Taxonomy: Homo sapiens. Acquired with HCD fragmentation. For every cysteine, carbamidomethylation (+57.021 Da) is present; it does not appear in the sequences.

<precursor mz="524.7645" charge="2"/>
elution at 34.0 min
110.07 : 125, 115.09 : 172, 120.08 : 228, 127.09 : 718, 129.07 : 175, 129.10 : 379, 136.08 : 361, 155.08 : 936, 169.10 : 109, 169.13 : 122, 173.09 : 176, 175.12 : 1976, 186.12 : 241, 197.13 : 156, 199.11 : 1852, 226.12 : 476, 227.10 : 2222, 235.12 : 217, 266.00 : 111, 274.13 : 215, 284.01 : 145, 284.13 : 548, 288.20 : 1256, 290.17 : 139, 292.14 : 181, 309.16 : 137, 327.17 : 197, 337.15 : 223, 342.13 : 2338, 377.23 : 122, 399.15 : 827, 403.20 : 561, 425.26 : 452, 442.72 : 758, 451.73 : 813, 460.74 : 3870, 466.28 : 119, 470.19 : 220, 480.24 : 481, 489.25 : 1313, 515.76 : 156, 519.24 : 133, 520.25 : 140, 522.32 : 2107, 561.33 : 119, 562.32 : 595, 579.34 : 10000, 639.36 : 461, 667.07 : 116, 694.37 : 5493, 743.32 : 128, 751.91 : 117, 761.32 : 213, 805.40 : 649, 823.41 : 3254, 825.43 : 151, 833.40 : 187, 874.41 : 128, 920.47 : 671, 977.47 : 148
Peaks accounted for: y1 +R at 175.12, y2 +L at 288.20, y3 +H at 425.26, y4 +P at 522.32, y5 +G at 579.34, y5++ at 290.17, y6 +D at 694.37, y7 +E at 823.41, y8 +P at 920.47, y8++ at 460.74, y9++ +G at 489.25, b2 +AG at 129.07, b3 +P at 226.12, b5 +ED at 470.19, b8 +GPH at 761.32, b9 +L at 874.41, y5-NH3 at 562.32, y7-H2O at 805.40, y7-H2O++ at 403.20, y8-H2O++ at 451.73, y9-H2O++ at 480.24, b4-H2O at 337.15, p-H2O++ at 515.76, int GP-CO at 127.09, int GP at 155.08, int PE-CO at 199.11, int PE at 227.10, int PH at 235.12, int GPE at 284.13, int GPH at 292.14, int PED at 342.13, int GPED at 399.15, imm(H) at 110.07
Candidate peptides:
#1 AGPEDGPHLR (99%)
Modifications: none | Elemental formula: C44H69N15O15 | Monoisotopic mass: 1047.5098 Da | Bonds covered: 9 of 9 | Neutral mass: 1047.514 Da